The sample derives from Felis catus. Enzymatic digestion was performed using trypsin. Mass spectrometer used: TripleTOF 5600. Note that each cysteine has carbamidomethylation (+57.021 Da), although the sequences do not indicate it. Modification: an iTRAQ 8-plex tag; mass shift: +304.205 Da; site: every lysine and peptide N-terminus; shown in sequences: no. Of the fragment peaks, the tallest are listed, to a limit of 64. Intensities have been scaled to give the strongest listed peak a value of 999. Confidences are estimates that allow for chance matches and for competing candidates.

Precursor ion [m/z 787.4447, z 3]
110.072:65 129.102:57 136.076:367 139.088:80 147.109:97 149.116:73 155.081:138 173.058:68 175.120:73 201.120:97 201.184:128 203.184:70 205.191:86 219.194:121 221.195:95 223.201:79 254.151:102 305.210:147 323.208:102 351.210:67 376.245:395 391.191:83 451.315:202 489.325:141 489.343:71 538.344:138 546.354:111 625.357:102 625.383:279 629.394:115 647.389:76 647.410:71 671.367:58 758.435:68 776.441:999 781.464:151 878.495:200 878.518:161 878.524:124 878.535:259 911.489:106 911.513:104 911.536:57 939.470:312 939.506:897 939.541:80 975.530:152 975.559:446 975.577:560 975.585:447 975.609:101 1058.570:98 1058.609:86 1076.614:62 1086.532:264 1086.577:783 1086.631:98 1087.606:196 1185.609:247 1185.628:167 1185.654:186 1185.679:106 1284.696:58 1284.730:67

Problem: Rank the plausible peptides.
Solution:
#1 ALGTEYFVVTPPGVSSK, 0.99

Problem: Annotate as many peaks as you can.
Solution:
451.315 y1
538.344 y2
625.383 y3
781.464 y5
878.524 y6
975.577 y7
1076.614 y8
376.245 b1
489.325 b2
546.354 b3
647.410 b4
776.441 b5
939.506 b6
1086.577 b7
1185.654 b8
1284.730 b9
1058.609 y8-H2O
629.394 b4-H2O
758.435 b5-H2O
911.513 a6
155.081 internal PG
254.151 internal PGV
136.076 immonium Y
305.210 intact tag

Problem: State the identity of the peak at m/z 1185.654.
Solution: mz=1185.654; ion=b8; description=the first 8 residues (ALGTEYFV), charge 1+

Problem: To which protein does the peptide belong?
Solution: VWFD domain-containing protein (FCGBP, A0ABI8AHQ9), residues 183 to 199.

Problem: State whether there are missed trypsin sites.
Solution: No, none.

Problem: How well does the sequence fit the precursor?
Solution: Expected m/z 787.4489; deviation -5.3 ppm.